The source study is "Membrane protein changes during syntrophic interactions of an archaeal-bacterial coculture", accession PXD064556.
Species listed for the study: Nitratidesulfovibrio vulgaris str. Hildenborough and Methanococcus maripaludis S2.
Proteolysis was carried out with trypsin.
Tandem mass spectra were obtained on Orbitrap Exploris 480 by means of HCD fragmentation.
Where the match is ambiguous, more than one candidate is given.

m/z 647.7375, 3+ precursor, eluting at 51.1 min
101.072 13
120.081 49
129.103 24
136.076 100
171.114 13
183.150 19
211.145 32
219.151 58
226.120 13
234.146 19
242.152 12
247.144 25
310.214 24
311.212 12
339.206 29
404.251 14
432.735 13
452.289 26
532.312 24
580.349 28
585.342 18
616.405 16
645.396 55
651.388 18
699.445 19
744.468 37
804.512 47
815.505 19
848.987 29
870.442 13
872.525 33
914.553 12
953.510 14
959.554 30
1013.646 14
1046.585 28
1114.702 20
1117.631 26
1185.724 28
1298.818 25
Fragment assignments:
y1-18	129.103
Y immonium	136.076
b2	171.114
int. PLV	310.214
y5	616.405
y13(2+)	699.445
y15(2+)	804.512
y17(2+)	914.553
y9	1013.646
y10	1114.702
y11	1185.724
y12	1298.818
Suggested sequence: IGYPLVLATGLNIIDKIK - 0.99
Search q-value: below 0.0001
Protein: Orotidine 5'-phosphate decarboxylase (pyrF, Q6LZM2)
Taxon: Methanococcus maripaludis
Measured neutral mass: 1940.191 Da
Order not fixed by the main ion series: P4-L5, G10-I13, I14-K18
Further peaks fit a co-eluting peptide: VFPGALLQASSGAVLQAVSK/3 at m/z 648.37, with y2 234.146, b2 247.144, y4 404.251, y5 532.312, b6 585.342, y6 645.396, y7 744.468, y8 815.505, y9 872.525, y10 959.554, y11 1046.585, y12 1117.631